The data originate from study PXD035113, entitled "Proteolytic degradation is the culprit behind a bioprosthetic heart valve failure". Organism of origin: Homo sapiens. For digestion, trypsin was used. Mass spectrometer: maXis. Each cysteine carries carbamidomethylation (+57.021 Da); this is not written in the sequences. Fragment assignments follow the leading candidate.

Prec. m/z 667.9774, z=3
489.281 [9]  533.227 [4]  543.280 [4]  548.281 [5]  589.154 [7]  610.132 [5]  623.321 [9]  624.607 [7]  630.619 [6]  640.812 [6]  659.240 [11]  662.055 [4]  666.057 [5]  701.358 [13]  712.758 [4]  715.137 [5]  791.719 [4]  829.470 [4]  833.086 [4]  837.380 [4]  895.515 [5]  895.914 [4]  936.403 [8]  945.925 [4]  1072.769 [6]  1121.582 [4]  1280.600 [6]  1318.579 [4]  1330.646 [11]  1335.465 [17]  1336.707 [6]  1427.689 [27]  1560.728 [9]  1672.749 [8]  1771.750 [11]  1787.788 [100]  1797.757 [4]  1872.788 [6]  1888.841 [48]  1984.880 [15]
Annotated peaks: 489.281 is y4; 701.358 is y6; 1280.600 is y11; 640.812 is y11^2; 1427.689 is y12; 1672.749 is y14; 1787.788 is y15; 1888.841 is y16; 936.403 is y16-17^2
Rank 1: ITDNMFCAGYKPDEGKR (confidence 90%)
PTMs: only the fixed ones
Molecular formula: C85H132N24O28S2
Precursor error: +1.0 ppm
Share of listed intensity explained: 53%
Bonds covered: 7 of 16
Protein: Prothrombin (F2, P00734)
Residues the ladder does not order: N4-M5, C7-K11, P12-D13, E14-R17